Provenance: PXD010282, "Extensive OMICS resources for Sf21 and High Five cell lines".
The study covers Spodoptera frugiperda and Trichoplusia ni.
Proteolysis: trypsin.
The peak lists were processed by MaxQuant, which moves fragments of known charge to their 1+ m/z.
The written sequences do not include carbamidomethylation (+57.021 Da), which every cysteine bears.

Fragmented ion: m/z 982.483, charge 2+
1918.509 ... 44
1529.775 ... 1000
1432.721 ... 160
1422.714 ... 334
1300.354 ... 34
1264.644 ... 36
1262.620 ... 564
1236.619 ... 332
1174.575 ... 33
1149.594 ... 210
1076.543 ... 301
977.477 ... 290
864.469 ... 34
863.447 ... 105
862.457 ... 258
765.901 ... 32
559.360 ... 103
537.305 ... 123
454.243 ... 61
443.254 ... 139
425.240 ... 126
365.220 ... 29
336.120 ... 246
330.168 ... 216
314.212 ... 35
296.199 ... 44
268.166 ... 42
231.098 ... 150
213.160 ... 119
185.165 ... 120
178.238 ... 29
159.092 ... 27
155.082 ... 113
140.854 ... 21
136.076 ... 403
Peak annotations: 559.360: y5 | 862.457: y8 +GMD | 977.477: y9 +D | 1076.543: y10 +V | 1262.620: y11 +W | 1432.721: y13 +GI | 1529.775: y14 +P | 336.120: b3 +GDY | 443.254: y4-NH3 | 155.082: internal-PG | 185.165: internal-VL-CO | 213.160: internal-VL | 268.166: internal-PGI | 454.243: internal-PGIW | 136.076: immonium Y | 159.092: immonium W
Matches:
1) GDYVPGIWVDGMDVLATR (high, 90%)
Modified residues: none
Formula: C88H134N22O27S
Explained intensity: 67%
Taxon: Trichoplusia ni
Neutral mass: 1962.951 Da
Stretches of unproven order: G1-Y3, G6-I7, G11-D13, V14-R18